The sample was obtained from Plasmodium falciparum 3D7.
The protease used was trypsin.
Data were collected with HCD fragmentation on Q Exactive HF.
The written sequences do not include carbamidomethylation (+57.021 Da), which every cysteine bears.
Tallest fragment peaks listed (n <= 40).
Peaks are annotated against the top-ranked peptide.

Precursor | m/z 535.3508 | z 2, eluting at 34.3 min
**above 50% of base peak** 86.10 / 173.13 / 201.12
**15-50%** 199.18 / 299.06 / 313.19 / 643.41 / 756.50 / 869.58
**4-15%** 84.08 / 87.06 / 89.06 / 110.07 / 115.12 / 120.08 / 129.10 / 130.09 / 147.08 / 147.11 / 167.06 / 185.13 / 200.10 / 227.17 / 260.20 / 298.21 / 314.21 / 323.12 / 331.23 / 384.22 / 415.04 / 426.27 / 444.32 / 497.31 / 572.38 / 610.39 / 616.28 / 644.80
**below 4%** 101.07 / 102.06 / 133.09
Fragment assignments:
147.11  y1 +K
260.20  y2 +L
331.23  y3 +A
444.32  y4 +L
572.38  y5 +Q
643.41  y6 +A
756.50  y7 +I
869.58  y8 +L
201.12  b2 +SL
314.21  b3 +L
129.10  y1-H2O
130.09  y1-NH3
173.13  a2
185.13  int(IA)
199.18  int(LL-CO)
200.10  int(AQ)
227.17  int(LL)
298.21  int(LIA)
313.19  int(IAQ)
384.22  int(AQLA)
426.27  int(LIAQ)
84.08  imm(K-NH3)
86.10  imm(L/I)
101.07  imm(Q)
Peptide matches: {"SLLIAQLALK": "high"}
Molecular formula: C50H92N12O13
Monoisotopic mass: 1068.6907 Da
Error: -3.4 ppm
Matched intensity: 82%
Backbone bonds with an ion: 8 of 9
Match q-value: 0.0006
From protein: 26S proteasome regulatory subunit RPN10, putative (PF3D7_0807800, Q8IAR6)
Location: 91-100
Neutral mass: 1068.687 Da
Residues whose order the peaks leave open: S1-L2